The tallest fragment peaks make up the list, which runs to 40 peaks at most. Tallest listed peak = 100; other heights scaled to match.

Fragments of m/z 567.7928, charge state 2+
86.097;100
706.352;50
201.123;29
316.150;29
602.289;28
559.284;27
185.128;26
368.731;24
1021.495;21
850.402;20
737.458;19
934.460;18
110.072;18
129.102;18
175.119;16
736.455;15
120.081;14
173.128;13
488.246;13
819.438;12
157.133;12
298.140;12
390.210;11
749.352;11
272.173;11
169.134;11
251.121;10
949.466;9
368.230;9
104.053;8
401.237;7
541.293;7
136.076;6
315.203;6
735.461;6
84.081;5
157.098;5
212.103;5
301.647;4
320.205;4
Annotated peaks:
86.10	imm. L/I
120.08	imm. F
173.13	a2
175.12	y1
201.12	b2
298.14	b3-H2O
316.15	b3
488.25	y4
559.28	y5
706.35	y6
819.44	y7
934.46	y8
1021.50	y9
Suggested sequence: LSDIFASPER (confidence 99%)
Precursor mass error: -0.6 ppm
Explained intensity: 53%
Bond coverage: 7 of 9
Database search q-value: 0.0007

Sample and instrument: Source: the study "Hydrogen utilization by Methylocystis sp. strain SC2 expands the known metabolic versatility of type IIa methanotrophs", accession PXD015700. Species of origin: Methylocystis hydrogenophila. Recorded for this sample: strain: SC2; material: cells. Digestion enzyme: trypsin. Instrument: Q Exactive.